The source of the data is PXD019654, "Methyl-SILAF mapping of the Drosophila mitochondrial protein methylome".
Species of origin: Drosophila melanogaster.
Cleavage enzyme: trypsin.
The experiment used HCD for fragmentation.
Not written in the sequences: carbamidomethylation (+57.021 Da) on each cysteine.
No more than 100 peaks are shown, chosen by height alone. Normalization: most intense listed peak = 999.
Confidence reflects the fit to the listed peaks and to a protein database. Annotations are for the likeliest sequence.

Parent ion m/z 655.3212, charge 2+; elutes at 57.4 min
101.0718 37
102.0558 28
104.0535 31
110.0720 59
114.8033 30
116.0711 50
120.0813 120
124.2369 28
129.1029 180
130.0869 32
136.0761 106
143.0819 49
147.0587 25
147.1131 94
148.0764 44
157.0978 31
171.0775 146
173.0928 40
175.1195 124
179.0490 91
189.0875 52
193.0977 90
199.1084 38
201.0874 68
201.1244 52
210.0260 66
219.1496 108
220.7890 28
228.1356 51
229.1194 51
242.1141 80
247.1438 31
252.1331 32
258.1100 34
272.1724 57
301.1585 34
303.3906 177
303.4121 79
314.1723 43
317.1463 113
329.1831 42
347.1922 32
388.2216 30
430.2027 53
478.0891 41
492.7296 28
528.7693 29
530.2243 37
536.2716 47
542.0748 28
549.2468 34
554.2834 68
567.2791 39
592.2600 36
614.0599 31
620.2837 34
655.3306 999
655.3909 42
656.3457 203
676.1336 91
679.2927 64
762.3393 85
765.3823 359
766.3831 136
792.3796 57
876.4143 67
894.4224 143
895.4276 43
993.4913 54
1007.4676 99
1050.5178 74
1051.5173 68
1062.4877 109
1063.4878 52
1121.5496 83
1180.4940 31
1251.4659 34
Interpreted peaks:
147.1131 → y1
347.1922 → y3
567.2791 → y5
765.3823 → y7
894.4224 → y8
993.4913 → y9
1050.5178 → y10
1121.5496 → y11
189.0875 → b2
317.1463 → b4
129.1029 → y1-H2O
130.0869 → y1-NH3
329.1831 → y3-H2O
876.4143 → y8-H2O
171.0775 → b2-H2O
242.1141 → b3-H2O
228.1356 → internal AGV
102.0558 → imm(E)
136.0761 → imm(Y)
766.3831 → y7 iso1
895.4276 → y8 iso1
1051.5173 → y10 iso1
Best hit: STAGVEPTGYAEK
Est. probability: 0.99
Modified residues: none; Elemental formula: C56H88N14O22; Theoretical neutral mass: 1308.6198 Da; Backbone bonds with an ion: 8 of 12; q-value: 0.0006; Protein's organism: Drosophila melanogaster; Order taken from the database: S1-T2, P7-T8, G9-Y10, A11-E12